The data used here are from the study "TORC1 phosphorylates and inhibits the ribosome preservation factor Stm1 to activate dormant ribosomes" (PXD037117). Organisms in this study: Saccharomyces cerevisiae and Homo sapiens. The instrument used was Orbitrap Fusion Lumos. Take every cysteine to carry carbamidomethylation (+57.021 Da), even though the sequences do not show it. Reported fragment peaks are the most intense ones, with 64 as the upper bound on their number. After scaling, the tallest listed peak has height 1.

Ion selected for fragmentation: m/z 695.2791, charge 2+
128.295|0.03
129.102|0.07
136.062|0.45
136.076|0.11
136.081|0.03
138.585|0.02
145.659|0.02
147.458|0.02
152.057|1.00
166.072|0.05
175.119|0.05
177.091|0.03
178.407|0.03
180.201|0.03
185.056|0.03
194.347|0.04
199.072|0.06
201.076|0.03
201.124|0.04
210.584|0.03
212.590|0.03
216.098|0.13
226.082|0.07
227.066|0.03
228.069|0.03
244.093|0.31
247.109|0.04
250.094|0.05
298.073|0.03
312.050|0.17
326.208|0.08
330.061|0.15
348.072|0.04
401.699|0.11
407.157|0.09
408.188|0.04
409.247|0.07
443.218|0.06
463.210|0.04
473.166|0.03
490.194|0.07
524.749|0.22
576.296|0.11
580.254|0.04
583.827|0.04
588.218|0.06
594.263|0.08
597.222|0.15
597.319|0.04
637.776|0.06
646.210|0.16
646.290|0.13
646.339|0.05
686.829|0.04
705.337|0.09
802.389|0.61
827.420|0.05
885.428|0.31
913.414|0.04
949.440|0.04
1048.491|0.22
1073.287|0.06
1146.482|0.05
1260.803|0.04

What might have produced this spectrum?
1. NEYT[+79.9663]PELCQR	99%

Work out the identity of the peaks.
175.119 = y(1) | 463.210 = y(3) | 576.296 = y(4) | 705.337 = y(5) | 802.389 = y(6) | 401.699 = y(6)++ | 1146.482 = y(8) | 244.093 = b(2) | 407.157 = b(3) | 885.428 = y(7)-H3PO4 | 443.218 = y(7)-H3PO4++ | 1048.491 = y(8)-H3PO4 | 524.749 = y(8)-H3PO4++ | 226.082 = b(2)-H2O | 227.066 = b(2)-NH3 | 490.194 = b(4)-H3PO4 | 216.098 = a(2) | 646.290 = p-H3PO4++ | 136.076 = Imm-Y

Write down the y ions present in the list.
y1, y3, y4, y5, y6 and y8.

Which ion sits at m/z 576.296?
m/z 576.296 is due to y(4), that is, the last 4 residues (LCQR), charge 1+.

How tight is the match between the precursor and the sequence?
The computed m/z is 695.2789; the error is therefore +0.3 ppm.